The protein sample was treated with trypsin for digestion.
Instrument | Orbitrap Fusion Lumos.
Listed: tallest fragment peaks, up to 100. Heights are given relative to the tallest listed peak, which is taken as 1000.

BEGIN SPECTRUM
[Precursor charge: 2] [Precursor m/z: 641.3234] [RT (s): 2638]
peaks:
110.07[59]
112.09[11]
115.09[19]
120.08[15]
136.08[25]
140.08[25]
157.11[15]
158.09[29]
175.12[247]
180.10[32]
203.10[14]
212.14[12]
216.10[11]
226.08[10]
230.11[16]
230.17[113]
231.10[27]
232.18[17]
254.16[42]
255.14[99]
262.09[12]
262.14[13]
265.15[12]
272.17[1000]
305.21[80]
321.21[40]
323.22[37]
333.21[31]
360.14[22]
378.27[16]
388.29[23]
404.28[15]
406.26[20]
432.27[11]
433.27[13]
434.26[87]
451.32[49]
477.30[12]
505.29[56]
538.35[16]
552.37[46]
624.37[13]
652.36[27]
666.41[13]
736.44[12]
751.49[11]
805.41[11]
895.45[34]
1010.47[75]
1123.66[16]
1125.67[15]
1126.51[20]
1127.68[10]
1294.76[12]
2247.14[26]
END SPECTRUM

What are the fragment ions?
{"y2": 272.17, "y1": 175.12, "y2-NH3": 255.14, "b1": 434.26, "intact tag": 305.21, "b6": 1010.47, "b2": 505.29, "y2-H2O": 254.16, "b5": 895.45, "y1-NH3": 158.09, "b3": 652.36, "a1": 406.26, "F immonium": 120.08, "y1-H2O": 157.11, "a3": 624.37, "a2": 477.30, "R-NH3 immonium": 112.09}

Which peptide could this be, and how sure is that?
(tmtpro)-EAFQDDPR
ID confidence: firm, 99%

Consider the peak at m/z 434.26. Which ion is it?
At m/z 434.26: b1, corresponding to the first residue (E), charge 1+.

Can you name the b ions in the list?
b1, b2, b3, b5 and b6.

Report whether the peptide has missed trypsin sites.
Count: 0.